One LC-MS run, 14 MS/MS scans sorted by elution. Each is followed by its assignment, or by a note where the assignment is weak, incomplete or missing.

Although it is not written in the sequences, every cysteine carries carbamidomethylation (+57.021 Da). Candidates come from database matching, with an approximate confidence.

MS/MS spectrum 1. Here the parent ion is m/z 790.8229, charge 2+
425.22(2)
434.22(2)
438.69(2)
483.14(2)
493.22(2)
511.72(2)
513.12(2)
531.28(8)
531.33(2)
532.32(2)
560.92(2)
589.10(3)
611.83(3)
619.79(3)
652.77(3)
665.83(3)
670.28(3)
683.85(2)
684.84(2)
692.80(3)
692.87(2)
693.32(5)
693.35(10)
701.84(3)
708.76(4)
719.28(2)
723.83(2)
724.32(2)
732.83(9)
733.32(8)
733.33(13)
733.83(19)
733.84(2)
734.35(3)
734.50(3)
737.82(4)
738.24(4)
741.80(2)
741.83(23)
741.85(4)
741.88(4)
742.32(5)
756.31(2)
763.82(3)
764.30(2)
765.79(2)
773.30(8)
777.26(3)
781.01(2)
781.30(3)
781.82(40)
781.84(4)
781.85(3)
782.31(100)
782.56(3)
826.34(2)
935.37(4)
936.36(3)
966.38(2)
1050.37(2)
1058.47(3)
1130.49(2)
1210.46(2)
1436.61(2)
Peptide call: QRS(ph)ATTTGS(ph)PGTEK
Chance of being right: 60%
Other contenders: QRSAT(ph)TTGS(ph)PGTEK (confidence 15%); QRSATT(ph)TGS(ph)PGTEK (confidence 5%)
Annotated peaks for the first candidate: 434.22 [y4], 531.28 [y5], 826.34 [b7], 1050.37 [b9], 425.22 [b4-H3PO4], 708.76 [b13-H2O++], 741.83 [precursor-H3PO4++], 781.82 [precursor-H2O++], 782.31 [precursor-NH3++]

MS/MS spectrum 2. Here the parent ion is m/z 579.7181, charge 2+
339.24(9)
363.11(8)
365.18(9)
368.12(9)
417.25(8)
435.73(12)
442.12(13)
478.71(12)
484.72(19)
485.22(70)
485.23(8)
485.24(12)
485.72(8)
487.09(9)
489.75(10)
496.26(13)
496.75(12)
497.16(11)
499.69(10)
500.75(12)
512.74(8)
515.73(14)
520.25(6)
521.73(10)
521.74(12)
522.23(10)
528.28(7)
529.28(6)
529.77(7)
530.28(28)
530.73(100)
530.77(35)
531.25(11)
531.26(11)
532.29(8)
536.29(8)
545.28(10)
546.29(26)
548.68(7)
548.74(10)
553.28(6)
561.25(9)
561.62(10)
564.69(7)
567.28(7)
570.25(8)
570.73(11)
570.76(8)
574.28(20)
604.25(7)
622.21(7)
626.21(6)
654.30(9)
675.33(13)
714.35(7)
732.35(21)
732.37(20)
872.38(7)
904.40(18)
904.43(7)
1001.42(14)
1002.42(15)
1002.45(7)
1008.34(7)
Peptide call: SS(ph)GDGEELER
Chance of being right: 55%
Other contenders: S(ph)SGDGEELER (confidence 40%)
Protein: UDP-sugar transporter protein SLC35A5 (SLC35A5, Q9BS91)
Protein's organism: Homo sapiens
Annotated peaks for the first candidate: 417.25 [y3], 546.29 [y4], 675.33 [y5], 732.35 [y6], 904.40 [y8], 528.28 [y4-H2O], 714.35 [y6-H2O], 530.73 [precursor-H3PO4++]

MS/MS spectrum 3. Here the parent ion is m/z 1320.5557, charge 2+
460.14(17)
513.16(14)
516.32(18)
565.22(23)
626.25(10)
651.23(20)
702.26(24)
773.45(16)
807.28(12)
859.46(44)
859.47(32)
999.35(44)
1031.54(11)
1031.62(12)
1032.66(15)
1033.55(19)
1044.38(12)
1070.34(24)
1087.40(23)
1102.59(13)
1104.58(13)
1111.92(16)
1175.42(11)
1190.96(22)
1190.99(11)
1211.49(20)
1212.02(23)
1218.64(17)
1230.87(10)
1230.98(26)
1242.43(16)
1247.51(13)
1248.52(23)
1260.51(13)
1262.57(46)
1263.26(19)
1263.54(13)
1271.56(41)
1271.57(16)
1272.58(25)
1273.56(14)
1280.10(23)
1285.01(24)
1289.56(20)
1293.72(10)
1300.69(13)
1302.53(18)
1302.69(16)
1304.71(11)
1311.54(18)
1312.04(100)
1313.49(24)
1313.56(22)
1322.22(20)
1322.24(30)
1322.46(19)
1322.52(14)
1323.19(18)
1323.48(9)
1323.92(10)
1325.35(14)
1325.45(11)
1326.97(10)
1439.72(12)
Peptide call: M(ox)AEESSSSSSSSS(ph)PTAATSQQQQLK
Chance of being right: 40%
Other contenders: M(ox)AEESSSSSSSS(ph)SPTAATSQQQQLK (confidence 15%); M(ox)AEESSSSSSS(ph)SSPTAATSQQQQLK (confidence 10%); M(ox)AEESSSSSS(ph)SSSPTAATSQQQQLK (confidence 5%)
Annotated peaks for the first candidate: 516.32 [y4], 859.47 [y7], 1031.54 [y9], 1102.59 [y10], 1300.69 [y12], 651.23 [b6], 999.35 [b10], 807.28 [b8-H2O], 1271.57 [precursor-H3PO4++], 1311.54 [precursor-H2O++], 1312.04 [precursor-NH3++]

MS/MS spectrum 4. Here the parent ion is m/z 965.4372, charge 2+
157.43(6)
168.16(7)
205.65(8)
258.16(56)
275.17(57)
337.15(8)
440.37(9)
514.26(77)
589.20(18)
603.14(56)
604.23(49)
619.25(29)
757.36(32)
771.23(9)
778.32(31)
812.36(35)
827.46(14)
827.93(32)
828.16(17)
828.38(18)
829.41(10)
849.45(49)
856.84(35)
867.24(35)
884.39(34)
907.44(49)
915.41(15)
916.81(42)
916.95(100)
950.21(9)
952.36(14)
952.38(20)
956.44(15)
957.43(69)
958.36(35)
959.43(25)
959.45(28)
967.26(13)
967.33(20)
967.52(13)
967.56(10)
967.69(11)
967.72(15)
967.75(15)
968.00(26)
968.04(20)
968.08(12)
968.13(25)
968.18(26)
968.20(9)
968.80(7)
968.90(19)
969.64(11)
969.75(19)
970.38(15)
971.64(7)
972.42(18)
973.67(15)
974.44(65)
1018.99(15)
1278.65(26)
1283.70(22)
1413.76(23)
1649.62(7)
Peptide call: LREDENAEPVGTTY(ph)QK
Chance of being right: 85%
Cleavages seen: 6 of 15
Protein: Drebrin (DBN1, Q16643)
Protein's organism: Homo sapiens
Annotated peaks: 275.17 [y2], 619.25 [y4], 514.26 [b4], 757.36 [b6], 828.38 [b7], 957.43 [b8], 956.44 [precursor-H2O++]

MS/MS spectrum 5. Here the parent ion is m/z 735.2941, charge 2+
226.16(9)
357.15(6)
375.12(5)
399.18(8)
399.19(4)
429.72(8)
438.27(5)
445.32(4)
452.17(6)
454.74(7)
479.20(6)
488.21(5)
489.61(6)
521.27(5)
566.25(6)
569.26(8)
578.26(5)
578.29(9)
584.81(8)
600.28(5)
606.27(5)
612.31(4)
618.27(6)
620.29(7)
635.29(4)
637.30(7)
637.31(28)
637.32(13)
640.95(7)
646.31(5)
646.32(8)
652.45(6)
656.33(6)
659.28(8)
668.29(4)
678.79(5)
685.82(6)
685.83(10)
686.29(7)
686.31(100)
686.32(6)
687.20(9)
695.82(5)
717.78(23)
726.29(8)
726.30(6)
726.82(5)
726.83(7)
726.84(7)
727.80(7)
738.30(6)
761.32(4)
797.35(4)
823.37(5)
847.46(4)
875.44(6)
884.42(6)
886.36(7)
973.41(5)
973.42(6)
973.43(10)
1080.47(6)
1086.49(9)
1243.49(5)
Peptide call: SES(ph)LSNCS(ph)IGKK
Chance of being right: 60%
Other contenders: S(ph)ESLSNCS(ph)IGKK (confidence 20%)
Annotated peaks for the first candidate: 445.32 [y4], 612.31 [y5], 973.42 [y8], 1086.49 [y9], 875.44 [y8-H3PO4], 578.26 [y10-H3PO4++], 399.19 [b4-H3PO4], 686.31 [precursor-H3PO4++], 726.29 [precursor-H2O++]

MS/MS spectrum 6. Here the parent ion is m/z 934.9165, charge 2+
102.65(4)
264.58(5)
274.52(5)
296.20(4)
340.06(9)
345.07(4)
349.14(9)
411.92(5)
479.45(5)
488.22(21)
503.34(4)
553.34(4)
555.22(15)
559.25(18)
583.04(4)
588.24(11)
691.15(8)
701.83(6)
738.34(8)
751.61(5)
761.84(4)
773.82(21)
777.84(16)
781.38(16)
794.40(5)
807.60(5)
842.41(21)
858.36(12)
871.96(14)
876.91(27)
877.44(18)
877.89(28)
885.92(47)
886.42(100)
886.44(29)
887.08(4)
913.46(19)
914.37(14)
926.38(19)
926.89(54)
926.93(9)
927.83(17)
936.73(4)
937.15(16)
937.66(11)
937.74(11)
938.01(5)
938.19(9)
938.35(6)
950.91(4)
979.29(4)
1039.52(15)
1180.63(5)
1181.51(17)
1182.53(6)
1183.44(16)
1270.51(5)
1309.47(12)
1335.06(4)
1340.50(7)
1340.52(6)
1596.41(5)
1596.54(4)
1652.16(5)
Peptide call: DIQMAETS(ph)PEGTKPER
Chance of being right: 80%
Other contenders: DIQMAET(ph)SPEGTKPER (confidence 10%)
Protein: ATPase MORC2 (MORC2, Q9Y6X9)
Protein's organism: Homo sapiens
Annotated peaks for the first candidate: 913.46 [y8], 1181.51 [y10], 488.22 [b4], 559.25 [b5], 1340.50 [b12], 858.36 [b8-H3PO4], 938.35 [b8-H2O], 885.92 [precursor-H3PO4++], 926.38 [precursor-NH3++]

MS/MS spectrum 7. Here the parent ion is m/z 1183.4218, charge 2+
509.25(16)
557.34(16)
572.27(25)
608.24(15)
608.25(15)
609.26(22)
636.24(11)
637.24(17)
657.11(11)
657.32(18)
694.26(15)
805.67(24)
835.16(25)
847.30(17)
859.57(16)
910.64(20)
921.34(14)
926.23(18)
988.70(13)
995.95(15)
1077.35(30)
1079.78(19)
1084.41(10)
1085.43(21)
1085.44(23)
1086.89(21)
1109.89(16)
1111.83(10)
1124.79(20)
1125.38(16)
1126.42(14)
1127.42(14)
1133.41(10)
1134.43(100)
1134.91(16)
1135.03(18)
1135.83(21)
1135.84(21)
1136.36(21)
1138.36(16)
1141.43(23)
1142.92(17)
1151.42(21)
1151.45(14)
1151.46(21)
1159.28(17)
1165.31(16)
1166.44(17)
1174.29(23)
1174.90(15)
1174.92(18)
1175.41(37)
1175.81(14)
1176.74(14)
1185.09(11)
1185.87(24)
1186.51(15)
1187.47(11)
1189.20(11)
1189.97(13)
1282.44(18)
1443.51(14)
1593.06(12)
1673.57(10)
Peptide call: NM(ox)GGPYGGGNYGPGGS(ph)GGSGGY(ph)GGR
Chance of being right: 45%
Other contenders: NM(ox)GGPYGGGNYGPGGS(ph)GGS(ph)GGYGGR (confidence 40%); NM(ox)GGPYGGGNYGPGGSGGS(ph)GGY(ph)GGR (confidence 5%)
Protein: Heterogeneous nuclear ribonucleoproteins A2/B1 (HNRNPA2B1, P22626)
Protein's organism: Homo sapiens
Annotated peaks for the first candidate: 847.30 [y9], 1282.44 [y14], 1673.57 [y18], 636.24 [b6], 921.34 [b10], 1084.41 [b11], 1141.43 [b12], 1127.42 [y13-H3PO4], 608.25 [a6], 1134.43 [precursor-H3PO4++], 1151.42 [precursor-CH4SO++], 1174.90 [precursor-NH3++], 1175.41 [precursor-NH3++ 13C]

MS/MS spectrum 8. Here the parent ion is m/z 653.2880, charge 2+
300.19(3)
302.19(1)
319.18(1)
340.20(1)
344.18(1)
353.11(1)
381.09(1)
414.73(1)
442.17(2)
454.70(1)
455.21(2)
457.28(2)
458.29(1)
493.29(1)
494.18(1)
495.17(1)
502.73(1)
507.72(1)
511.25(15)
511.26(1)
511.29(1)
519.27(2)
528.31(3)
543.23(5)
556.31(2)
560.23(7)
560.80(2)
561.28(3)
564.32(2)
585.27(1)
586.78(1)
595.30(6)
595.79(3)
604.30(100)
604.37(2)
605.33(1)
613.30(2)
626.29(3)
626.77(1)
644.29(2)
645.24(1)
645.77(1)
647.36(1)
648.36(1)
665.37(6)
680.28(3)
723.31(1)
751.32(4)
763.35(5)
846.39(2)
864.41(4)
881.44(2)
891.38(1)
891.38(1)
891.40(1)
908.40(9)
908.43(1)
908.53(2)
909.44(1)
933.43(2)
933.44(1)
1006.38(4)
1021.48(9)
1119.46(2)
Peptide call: SVIY(ph)HALS(ph)QK
Chance of being right: 99%
Cleavages seen: 6 of 9
Protein: Ribonuclease P protein subunit p29 (POP4, O95707)
Protein's organism: Homo sapiens
Annotated peaks: 442.17 [y3], 626.29 [y5], 763.35 [y6], 1006.38 [y7], 1119.46 [y8], 560.23 [y8++], 300.19 [b3], 543.23 [b4], 680.28 [b5], 751.32 [b6], 864.41 [b7], 457.28 [y4-H3PO4], 528.31 [y5-H3PO4], 665.37 [y6-H3PO4], 908.40 [y7-H3PO4], 454.70 [y7-H3PO4++], 495.17 [y7-NH3++], 1021.48 [y8-H3PO4], 511.25 [y8-H3PO4++], 846.39 [b7-H2O], 933.43 [b8-H3PO4], 604.30 [precursor-H3PO4++], 644.29 [precursor-H2O++], 494.18 [int IY(ph)H]

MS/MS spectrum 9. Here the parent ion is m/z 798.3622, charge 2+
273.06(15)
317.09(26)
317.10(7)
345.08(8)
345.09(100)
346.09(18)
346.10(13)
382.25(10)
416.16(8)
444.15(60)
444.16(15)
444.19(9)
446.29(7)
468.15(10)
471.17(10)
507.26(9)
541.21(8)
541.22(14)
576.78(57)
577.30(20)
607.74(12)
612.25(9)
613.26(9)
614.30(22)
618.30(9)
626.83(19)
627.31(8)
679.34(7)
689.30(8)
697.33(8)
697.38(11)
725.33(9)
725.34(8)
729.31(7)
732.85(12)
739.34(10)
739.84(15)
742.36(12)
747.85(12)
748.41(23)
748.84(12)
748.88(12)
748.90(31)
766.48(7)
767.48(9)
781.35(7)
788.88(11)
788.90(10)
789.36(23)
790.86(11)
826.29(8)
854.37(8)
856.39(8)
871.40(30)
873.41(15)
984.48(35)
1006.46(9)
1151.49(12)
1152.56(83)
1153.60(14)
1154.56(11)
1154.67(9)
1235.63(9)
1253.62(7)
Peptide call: TY(ph)VPALEQSADGHK
Chance of being right: 99%
Cleavages seen: 8 of 13
Protein: RNA-binding protein 10 (RBM10, P98175)
Protein's organism: Homo sapiens
Annotated peaks: 614.30 [y6], 742.36 [y7], 871.40 [y8], 984.48 [y9], 1152.56 [y11], 576.78 [y11++], 747.85 [y13++], 345.09 [b2], 444.15 [b3], 541.21 [b4], 612.25 [b5], 725.33 [b6], 854.37 [b7], 739.34 [y13-NH3++], 317.09 [a2], 416.16 [a3], 697.33 [a6], 789.36 [precursor-H2O++], 739.84 [y13-NH3++ 13C]

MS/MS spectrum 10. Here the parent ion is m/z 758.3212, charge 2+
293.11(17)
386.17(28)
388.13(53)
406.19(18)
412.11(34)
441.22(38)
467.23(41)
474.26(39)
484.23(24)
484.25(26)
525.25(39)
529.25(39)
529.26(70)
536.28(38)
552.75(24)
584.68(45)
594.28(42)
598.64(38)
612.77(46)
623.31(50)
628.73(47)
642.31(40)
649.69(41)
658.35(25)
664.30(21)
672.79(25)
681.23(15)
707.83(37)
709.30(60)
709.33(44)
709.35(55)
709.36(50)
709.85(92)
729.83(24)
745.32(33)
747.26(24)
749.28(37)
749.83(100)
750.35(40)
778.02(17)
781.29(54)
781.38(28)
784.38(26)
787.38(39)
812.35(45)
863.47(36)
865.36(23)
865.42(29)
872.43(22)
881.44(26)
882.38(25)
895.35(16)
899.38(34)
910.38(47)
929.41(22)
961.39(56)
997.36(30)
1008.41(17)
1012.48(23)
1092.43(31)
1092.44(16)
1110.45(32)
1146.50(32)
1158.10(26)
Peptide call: YELISETGGS(ph)HDK
Chance of being right: 80%
Other contenders: YELISET(ph)GGSHDK (confidence 15%)
Annotated peaks for the first candidate: 781.29 [y7], 997.36 [y9], 1110.45 [y10], 293.11 [b2], 406.19 [b3], 525.25 [y5-H3PO4], 812.35 [y8-H3PO4], 899.38 [y9-H3PO4], 1012.48 [y10-H3PO4], 1092.44 [y10-H2O], 709.33 [precursor-H3PO4++]

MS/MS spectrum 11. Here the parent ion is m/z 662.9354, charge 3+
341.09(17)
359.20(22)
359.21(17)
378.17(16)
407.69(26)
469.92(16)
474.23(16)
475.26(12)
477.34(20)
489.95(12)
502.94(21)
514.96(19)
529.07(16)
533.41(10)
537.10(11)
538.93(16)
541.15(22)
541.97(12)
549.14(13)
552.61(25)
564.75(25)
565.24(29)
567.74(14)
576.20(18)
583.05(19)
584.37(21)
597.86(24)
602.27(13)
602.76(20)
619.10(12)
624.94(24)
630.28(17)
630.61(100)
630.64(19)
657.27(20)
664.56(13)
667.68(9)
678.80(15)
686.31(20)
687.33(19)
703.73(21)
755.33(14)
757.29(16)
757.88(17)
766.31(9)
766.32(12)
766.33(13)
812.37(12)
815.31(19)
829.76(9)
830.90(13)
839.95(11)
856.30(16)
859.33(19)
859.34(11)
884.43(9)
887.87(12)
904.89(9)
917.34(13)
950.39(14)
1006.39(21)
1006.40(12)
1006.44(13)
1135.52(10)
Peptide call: SGKY(ph)DLDFKS(ph)PDDPSR
Chance of being right: 95%
Cleavages seen: 8 of 15
Protein: Alpha-enolase (ENO1, P06733)
Protein's organism: Homo sapiens
Annotated peaks: 359.20 [y3], 474.23 [y4], 686.31 [y6], 564.75 [y9++], 678.80 [y11++], 950.39 [y15++], 859.33 [b7], 1006.39 [b8], 567.74 [b9++], 757.29 [b12++], 755.33 [y7-H3PO4], 378.17 [y7-H3PO4++], 687.33 [y12-H3PO4++], 602.27 [b10-H3PO4++], 630.28 [precursor-H3PO4+++], 565.24 [y9++ 13C]

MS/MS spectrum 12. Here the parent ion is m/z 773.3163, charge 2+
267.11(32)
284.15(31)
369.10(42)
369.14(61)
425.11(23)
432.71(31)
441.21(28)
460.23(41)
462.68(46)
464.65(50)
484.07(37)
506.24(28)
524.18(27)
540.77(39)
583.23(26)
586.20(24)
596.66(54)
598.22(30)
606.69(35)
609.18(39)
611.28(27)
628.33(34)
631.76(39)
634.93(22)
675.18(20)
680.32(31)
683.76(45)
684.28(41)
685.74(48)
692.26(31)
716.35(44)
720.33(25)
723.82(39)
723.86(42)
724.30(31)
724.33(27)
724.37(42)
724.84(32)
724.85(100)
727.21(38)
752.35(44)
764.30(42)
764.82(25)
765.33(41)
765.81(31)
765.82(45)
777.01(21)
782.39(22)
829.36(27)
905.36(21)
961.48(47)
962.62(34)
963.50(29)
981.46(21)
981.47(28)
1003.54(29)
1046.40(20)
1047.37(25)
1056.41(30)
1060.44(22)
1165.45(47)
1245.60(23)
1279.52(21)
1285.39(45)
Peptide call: EHPNYVDCY(ph)LR
Chance of being right: 40%
Other contenders: EHPNY(ph)VDCYLR (confidence 15%)
Annotated peaks for the first candidate: 905.36 [y6], 1279.52 [y9], 267.11 [b2], 1165.45 [y8-NH3], 583.23 [y8-NH3++], 631.76 [y9-NH3++], 724.33 [precursor-H3PO4++], 764.30 [precursor-H2O++], 724.84 [precursor-H3PO4++ 13C]

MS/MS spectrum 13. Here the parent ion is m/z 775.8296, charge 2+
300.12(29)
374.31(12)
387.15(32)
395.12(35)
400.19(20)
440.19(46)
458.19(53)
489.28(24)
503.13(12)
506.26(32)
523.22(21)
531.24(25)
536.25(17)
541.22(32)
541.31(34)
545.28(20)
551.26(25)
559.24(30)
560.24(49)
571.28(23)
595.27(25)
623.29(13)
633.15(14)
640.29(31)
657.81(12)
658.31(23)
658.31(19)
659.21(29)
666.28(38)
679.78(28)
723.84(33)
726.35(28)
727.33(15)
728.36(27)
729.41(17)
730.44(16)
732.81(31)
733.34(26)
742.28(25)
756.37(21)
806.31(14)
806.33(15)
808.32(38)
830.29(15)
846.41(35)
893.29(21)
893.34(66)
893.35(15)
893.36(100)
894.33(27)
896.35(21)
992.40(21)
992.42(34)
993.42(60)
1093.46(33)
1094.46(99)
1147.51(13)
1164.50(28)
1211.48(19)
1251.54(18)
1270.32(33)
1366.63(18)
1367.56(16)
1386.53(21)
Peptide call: SPDSATVSGY(ph)DIMK
Chance of being right: 98%
Cleavages seen: 7 of 13
Protein: Myosin phosphatase Rho-interacting protein (MPRIP, Q6WCQ1)
Protein's organism: Homo sapiens
Annotated peaks: 506.26 [y4], 806.31 [y6], 893.35 [y7], 992.42 [y8], 1093.46 [y9], 1164.50 [y10], 1251.54 [y11], 300.12 [b3], 387.15 [b4], 458.19 [b5], 559.24 [b6], 658.31 [b7], 541.22 [b6-H2O], 640.29 [b7-H2O], 727.33 [b8-H2O], 1386.53 [b13-H2O], 531.24 [a6], 571.28 [int PDSATV]

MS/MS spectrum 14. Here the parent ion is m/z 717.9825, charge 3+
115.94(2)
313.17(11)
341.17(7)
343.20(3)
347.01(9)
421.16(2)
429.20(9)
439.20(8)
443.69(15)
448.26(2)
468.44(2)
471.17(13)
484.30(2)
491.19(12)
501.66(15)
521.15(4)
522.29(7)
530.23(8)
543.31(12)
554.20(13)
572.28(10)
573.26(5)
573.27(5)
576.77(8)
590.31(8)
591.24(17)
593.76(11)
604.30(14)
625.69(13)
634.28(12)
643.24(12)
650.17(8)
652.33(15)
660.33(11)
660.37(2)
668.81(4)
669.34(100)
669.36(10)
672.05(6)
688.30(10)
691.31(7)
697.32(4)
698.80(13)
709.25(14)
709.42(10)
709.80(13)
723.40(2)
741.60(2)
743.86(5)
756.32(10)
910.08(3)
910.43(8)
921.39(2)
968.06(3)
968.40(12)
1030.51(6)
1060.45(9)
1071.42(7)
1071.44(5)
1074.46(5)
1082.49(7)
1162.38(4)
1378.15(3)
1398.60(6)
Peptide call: (pyro)-QAQQERDELADEIANSS(ph)GK
Chance of being right: 50%
Other contenders: (pyro)-QAQQERDELADEIANS(ph)SGK (confidence 45%)
Protein: Myosin-9 (MYH9, P35579)
Protein's organism: Homo sapiens
Annotated peaks for the first candidate: 643.24 [y6], 756.32 [y7], 1071.44 [y10], 921.39 [y16++], 439.20 [b4], 968.40 [b8], 576.77 [b10++], 634.28 [b11++], 698.80 [b12++], 554.20 [y5-H2O], 743.86 [y14-H3PO4++]

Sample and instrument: Sample from Homo sapiens. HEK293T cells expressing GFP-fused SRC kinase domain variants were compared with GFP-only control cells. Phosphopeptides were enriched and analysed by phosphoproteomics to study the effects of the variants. Recorded for this sample: strain: HEK293T; material: cell lysate; extract: TiO2 phosphopeptide enrichment. The digest was prepared with trypsin.